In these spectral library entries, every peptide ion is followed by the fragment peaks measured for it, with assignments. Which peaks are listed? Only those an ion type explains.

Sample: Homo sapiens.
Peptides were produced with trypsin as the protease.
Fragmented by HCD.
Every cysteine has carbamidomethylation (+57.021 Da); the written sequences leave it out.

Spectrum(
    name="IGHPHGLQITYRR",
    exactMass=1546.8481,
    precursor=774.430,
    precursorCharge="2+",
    mz_array=[110.072, 112.087, 157.108, 175.119, 235.119, 290.159, 308.171, 405.223, 514.286, 542.285, 572.322, 577.316, 578.308, 611.843, 612.336, 620.848, 680.372, 680.867, 689.378, 712.386, 717.886, 718.387, 765.426, 765.918, 836.472, 840.446, 953.534, 989.552, 1006.575, 1126.610, 1223.662, 1240.690, 1373.740],
    intensity_array=[27, 2, 5, 58, 14, 7, 58, 5, 4, 10, 6, 2, 4, 5, 18, 76, 4, 6, 16, 6, 6, 6, 23, 100, 2, 2, 2, 10, 10, 5, 24, 21, 26],
    assignment=["Imm-H", "Imm-R-NH3", "y1-H2O", "y1", "internal-HP", "b3-H2O", "b3", "b4", "a5", "b5", "y9²⁺", "y4-H2O", "y4-NH3", "y10-H2O²⁺", "y10-NH3²⁺", "y10²⁺", "y11-H2O²⁺", "y11-NH3²⁺", "y11²⁺", "b7", "y12²⁺", "y12²⁺ iso1", "parent-H2O²⁺", "parent-NH3²⁺", "y6", "b8", "b9", "y8-NH3", "y8", "y9-NH3", "y10-NH3", "y10", "b12"]
)
Confidence: 99%